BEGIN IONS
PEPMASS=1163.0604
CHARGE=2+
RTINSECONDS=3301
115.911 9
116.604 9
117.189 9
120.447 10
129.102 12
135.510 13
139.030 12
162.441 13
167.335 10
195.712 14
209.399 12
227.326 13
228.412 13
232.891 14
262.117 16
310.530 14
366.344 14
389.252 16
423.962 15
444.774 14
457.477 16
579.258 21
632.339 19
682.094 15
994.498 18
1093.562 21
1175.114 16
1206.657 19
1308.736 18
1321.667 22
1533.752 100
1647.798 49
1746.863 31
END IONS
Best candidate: SMFNVVNPDDIVAQYGADTLR (confidence 90%)
Modifications: none | Matched intensity: 54% | Backbone bonds with an ion: 9 of 20 | Residues the ladder does not order: S1-V5, P8-D9, A13-Y15, G16-D18, T19-R21
Interpreted peaks: 262.117 int(FN), 389.252 y3, 579.258 b5, 632.339 y6, 994.498 y9, 1093.562 y10, 1206.657 y11, 1321.667 y12, 1533.752 y14, 1647.798 y15, 1746.863 y16

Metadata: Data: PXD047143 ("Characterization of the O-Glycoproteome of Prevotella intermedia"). This one is from Prevotella intermedia ATCC 25611 = DSM 20706. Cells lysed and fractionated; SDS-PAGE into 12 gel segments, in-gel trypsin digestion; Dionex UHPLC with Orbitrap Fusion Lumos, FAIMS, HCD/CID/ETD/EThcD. Recorded for this sample: strain: ATCC 25611. Peptides were generated by digestion with trypsin. Acquisition instrument: Orbitrap Fusion Lumos.